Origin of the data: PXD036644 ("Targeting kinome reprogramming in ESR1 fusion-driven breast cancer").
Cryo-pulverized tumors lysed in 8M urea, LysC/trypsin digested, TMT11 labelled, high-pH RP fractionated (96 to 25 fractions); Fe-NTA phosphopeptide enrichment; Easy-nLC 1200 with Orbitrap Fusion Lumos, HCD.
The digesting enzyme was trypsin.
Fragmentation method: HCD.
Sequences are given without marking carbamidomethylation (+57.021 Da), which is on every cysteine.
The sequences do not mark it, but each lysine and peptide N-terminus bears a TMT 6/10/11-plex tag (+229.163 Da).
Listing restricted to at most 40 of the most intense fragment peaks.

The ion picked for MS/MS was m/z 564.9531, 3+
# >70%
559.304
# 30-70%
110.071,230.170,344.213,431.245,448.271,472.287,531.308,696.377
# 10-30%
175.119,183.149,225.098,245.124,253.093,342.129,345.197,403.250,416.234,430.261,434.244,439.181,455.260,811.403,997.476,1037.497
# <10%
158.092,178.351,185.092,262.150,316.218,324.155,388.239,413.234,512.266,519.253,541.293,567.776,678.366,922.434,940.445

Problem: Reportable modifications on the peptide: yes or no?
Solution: No.

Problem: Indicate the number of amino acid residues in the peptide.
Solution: It contains 13 residues.

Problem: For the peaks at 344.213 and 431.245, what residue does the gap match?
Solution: The observed gap, 87.032, agrees with the residue mass of serine (S), 87.032.

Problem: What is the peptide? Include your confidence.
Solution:
  NSQPPEDHSPISR	0.99

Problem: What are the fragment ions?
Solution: y1 (175.119); y2 (262.150); y4 (472.287); y6 (696.377); y7 (811.403); y8 (940.445); y9 (1037.497); y9++ (519.253); b1 (344.213); b2 (431.245); b3 (559.304); b7 (997.476); b8++ (567.776); y1-NH3 (158.092); y2-NH3 (245.124); y4-NH3 (455.260); y6-H2O (678.366); y8-H2O (922.434); b2-H2O (413.234); b3-H2O (541.293); a1 (316.218); a2 (403.250); a3 (531.308); internal-SP (185.092); internal-HS (225.098); internal-DH (253.093); internal-PPE (324.155); internal-PED (342.129); internal-PPED (439.181); imm. H (110.071); tag ion (230.170)

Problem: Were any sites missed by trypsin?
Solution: No missed cleavages.

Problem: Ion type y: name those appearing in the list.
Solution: y1, y2, y4, y6, y7, y8 and y9.